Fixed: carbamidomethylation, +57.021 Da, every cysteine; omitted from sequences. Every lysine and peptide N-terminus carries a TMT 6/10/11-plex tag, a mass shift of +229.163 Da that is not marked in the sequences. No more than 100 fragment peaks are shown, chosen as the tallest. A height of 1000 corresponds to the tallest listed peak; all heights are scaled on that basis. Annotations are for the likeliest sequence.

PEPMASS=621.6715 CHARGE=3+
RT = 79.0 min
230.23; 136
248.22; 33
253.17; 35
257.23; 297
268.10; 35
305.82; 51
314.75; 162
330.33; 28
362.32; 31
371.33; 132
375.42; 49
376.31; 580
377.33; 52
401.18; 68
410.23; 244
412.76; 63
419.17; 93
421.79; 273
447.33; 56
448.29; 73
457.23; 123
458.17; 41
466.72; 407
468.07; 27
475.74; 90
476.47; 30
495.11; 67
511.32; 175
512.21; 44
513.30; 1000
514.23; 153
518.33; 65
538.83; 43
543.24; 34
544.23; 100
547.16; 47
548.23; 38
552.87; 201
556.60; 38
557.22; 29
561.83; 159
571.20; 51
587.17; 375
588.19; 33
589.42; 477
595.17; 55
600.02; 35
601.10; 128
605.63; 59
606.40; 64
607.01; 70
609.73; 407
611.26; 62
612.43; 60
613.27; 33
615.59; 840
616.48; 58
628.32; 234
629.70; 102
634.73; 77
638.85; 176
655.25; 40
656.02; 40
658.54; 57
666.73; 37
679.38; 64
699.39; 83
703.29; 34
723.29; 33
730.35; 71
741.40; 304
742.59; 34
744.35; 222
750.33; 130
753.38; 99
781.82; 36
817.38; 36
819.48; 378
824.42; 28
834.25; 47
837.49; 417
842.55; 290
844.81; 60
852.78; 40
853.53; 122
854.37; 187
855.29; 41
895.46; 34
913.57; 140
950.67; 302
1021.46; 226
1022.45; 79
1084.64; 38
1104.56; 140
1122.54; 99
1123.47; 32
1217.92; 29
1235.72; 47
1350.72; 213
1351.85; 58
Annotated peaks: 376.31 -> y1 +K, 513.30 -> y2 +H, 257.23 -> y2++, 628.32 -> y3 +D, 314.75 -> y3++, 741.40 -> y4 +L, 371.33 -> y4++, 842.55 -> y5 +T, 421.79 -> y5++, 913.57 -> y6 +A, 457.23 -> y6++, 638.85 -> y9++ +YSL, 587.17 -> b4, 750.33 -> b5 +Y, 837.49 -> b6 +S, 419.17 -> b6++, 950.67 -> b7 +L, 475.74 -> b7++, 1021.46 -> b8 +A, 511.32 -> b8++, 1122.54 -> b9 +T, 561.83 -> b9++, 1235.72 -> b10 +L, 1350.72 -> b11 +D, 744.35 -> b12++ +H, 410.23 -> b6-H2O++, 466.72 -> b7-H2O++, 1104.56 -> b9-H2O, 552.87 -> b9-H2O++, 615.59 -> p-H2O+++, 377.33 -> y1 M+1, 514.23 -> y2 M+1, 588.19 -> b4 M+1, 742.59 -> y4 M+1, 1022.45 -> b8 M+1, 1123.47 -> b9 M+1, 1351.85 -> b11 M+1
Likeliest peptide: ANGDYSLATLDHK
P(correct): 0.99
Molecular formula: C76[13C]8H133N19[15N]2O26
Calculated mass: 1861.9940 Da
Mass error: -0.7 ppm
Bond coverage: 9 of 12
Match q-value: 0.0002
Protein's organism: Paratrimastix pyriformis
Neutral mass: 1861.993 Da
Order taken from the database: A1-D4

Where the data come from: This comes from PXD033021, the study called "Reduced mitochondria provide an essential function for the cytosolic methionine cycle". Organism of origin: Paratrimastix pyriformis. Recorded for this sample: material: cells; tmt channels: differential centrifugation subcellular fractions (LOPIT). Proteins were subjected to digestion with trypsin. Spectra were acquired by CID fragmentation; the instrument was Orbitrap Fusion. The fragment scans are low resolution (about ±0.5 m/z).